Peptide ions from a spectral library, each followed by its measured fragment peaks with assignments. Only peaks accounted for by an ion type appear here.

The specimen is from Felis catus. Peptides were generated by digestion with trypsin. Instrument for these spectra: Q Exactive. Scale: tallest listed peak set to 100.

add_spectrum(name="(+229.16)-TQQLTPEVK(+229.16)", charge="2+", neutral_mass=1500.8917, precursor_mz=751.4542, ions=[(230.170, 100, "cleaved tag"), (303.224, 12, "a1"), (331.217, 25, "b1"), (376.276, 54, "y1"), (459.277, 23, "b2"), (475.345, 26, "y2"), (559.342, 15, "a3"), (587.335, 43, "b3"), (672.420, 12, "a4"), (700.422, 33, "b4"), (701.439, 83, "y4"), (742.452, 11, "prec-H2O 2+"), (742.946, 14, "prec-NH3 2+"), (801.468, 38, "b5"), (802.484, 32, "y5"), (915.574, 10, "y6"), (1027.554, 11, "b7")])
Conf.: 99%